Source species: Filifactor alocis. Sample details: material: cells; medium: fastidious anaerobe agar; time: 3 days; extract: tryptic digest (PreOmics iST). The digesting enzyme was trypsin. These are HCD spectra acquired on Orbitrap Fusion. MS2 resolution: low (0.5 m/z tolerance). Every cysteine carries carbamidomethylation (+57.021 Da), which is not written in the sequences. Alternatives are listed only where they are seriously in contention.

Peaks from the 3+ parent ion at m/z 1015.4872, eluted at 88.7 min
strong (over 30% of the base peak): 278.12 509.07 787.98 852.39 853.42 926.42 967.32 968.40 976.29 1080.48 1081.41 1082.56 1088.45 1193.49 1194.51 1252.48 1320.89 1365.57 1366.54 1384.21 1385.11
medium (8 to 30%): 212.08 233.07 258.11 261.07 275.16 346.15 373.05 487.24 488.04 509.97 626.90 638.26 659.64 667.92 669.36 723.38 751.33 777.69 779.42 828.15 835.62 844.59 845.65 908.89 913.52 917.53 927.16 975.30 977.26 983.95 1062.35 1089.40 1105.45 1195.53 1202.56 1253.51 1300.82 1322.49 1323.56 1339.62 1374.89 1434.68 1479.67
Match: YNPASSRAEEFINDQEILDTIEYAQK
Posterior probability: 0.99
Mods: none; Calculated monoisotopic mass: 3043.4411 Da; Share of listed intensity explained: 55%; Bonds covered: 16 of 25; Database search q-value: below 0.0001; Species: Filifactor alocis
Interpreted peaks:
275.16: y2
346.15: y3
509.07: y4
638.26: y5
751.33: y6
852.39: y7
967.32: y8
1080.48: y9
1193.49: y10
1322.49: y11
1384.21: y24^2
278.12: b2
976.29: b9
1105.45: b10
1252.48: b11
626.90: b11^2
1365.57: b12
1479.67: b13
926.42: b16^2
1062.35: y9-H2O
261.07: b2-NH3
509.97: y4 iso1
968.40: y8 iso1
977.26: b9 iso1
1081.41: y9 iso1
1194.51: y10 iso1
1253.51: b11 iso1
1323.56: y11 iso1